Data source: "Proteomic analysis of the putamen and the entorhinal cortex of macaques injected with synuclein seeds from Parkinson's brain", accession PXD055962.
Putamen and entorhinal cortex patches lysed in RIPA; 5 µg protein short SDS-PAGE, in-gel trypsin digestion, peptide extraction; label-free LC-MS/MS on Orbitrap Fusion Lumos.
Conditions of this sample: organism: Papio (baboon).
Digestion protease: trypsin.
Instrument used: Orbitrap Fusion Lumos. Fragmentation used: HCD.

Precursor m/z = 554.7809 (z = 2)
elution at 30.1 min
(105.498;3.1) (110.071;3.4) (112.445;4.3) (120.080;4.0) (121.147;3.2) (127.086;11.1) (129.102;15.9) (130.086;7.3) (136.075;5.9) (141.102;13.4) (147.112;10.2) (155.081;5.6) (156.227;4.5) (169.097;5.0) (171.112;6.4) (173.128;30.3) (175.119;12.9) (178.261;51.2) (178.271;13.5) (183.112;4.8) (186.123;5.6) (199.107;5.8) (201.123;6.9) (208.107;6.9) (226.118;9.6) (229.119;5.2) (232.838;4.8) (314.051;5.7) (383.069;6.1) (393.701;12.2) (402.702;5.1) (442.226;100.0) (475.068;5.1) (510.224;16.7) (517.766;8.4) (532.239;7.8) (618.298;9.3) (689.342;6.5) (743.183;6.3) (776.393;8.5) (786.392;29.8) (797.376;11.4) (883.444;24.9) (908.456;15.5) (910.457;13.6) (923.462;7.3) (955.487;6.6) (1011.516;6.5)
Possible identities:
1. GPAPPAMPQSR: confident, 99%
Calculated mass: 1107.5495 Da | Mass error: -2.0 ppm | Matched intensity: 43% | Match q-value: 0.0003 | Observed mass: 1107.547 Da
Explained peaks: 175.119 y1, 618.298 y5, 689.342 y6, 786.392 y7, 393.701 y7^2, 883.444 y8, 442.226 y8^2, 155.081 b2, 226.118 b3, 208.107 b3-18, 127.086 a2, 141.102 int(PA-28), 169.097 int(PA)